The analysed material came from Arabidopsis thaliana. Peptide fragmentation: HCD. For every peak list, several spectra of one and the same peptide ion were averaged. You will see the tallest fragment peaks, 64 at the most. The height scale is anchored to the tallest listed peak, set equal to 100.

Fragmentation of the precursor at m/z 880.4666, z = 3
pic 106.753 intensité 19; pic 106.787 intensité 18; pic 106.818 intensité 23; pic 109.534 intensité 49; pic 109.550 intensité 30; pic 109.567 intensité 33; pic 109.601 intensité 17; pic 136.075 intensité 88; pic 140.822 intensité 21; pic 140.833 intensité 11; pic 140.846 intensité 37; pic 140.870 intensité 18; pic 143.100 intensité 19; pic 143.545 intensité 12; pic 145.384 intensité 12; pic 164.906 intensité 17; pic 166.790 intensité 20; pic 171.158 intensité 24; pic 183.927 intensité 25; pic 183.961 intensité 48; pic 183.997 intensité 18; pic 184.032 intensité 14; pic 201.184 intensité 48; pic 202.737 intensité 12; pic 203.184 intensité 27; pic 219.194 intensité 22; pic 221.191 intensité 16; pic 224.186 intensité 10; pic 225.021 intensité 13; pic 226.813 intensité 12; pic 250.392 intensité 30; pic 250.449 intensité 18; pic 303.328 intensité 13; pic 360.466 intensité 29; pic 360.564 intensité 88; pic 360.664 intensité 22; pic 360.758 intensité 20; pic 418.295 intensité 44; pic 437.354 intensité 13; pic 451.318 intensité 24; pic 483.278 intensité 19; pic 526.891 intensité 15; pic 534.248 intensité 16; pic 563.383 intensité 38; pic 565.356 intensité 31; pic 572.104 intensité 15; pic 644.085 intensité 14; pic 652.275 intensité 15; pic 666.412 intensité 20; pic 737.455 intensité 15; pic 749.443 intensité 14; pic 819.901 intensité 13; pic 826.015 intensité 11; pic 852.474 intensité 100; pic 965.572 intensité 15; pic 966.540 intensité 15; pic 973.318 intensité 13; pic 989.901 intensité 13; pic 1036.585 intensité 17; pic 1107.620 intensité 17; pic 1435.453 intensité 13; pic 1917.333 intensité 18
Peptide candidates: {"[+304.2054]-LFTADIAAFYETYYTNK[+304.2054]": "very high"}
Elemental formula: C111[13C]14H183N25[15N]2O35
Monoisotopic mass: 2638.3780 Da
Bond coverage: 9 of 16
Source protein: Monodehydroascorbate reductase 1, peroxisomal (MDAR1, Q9LFA3)
Position in protein: 202-218
Protein's organism: Arabidopsis thaliana
Peaks accounted for:
pic 106.753 intensité 19 ?; pic 106.787 intensité 18 ?; pic 106.818 intensité 23 ?; pic 109.534 intensité 49 ?; pic 109.550 intensité 30 ?; pic 109.567 intensité 33 ?; pic 109.601 intensité 17 ?; pic 136.075 intensité 88 Y immonium; pic 140.822 intensité 21 ?; pic 140.833 intensité 11 ?; pic 140.846 intensité 37 ?; pic 140.870 intensité 18 ?; pic 143.100 intensité 19 ?; pic 143.545 intensité 12 ?; pic 145.384 intensité 12 ?; pic 164.906 intensité 17 ?; pic 166.790 intensité 20 ?; pic 171.158 intensité 24 ?; pic 183.927 intensité 25 ?; pic 183.961 intensité 48 ?; pic 183.997 intensité 18 ?; pic 184.032 intensité 14 ?; pic 201.184 intensité 48 ?; pic 202.737 intensité 12 ?; pic 203.184 intensité 27 ?; pic 219.194 intensité 22 ?; pic 221.191 intensité 16 ?; pic 224.186 intensité 10 ?; pic 225.021 intensité 13 ?; pic 226.813 intensité 12 ?; pic 250.392 intensité 30 ?; pic 250.449 intensité 18 ?; pic 303.328 intensité 13 ?; pic 360.466 intensité 29 ?; pic 360.564 intensité 88 ?; pic 360.664 intensité 22 ?; pic 360.758 intensité 20 ?; pic 418.295 intensité 44 b1; pic 437.354 intensité 13 ?; pic 451.318 intensité 24 y1; pic 483.278 intensité 19 ?; pic 526.891 intensité 15 ?; pic 534.248 intensité 16 ?; pic 563.383 intensité 38 ?; pic 565.356 intensité 31 b2; pic 572.104 intensité 15 ?; pic 644.085 intensité 14 ?; pic 652.275 intensité 15 ?; pic 666.412 intensité 20 b3; pic 737.455 intensité 15 b4; pic 749.443 intensité 14 ?; pic 819.901 intensité 13 ?; pic 826.015 intensité 11 ?; pic 852.474 intensité 100 b5; pic 965.572 intensité 15 b6; pic 966.540 intensité 15 ?; pic 973.318 intensité 13 ?; pic 989.901 intensité 13 ?; pic 1036.585 intensité 17 b7; pic 1107.620 intensité 17 b8; pic 1435.453 intensité 13 ?; pic 1917.333 intensité 18 ?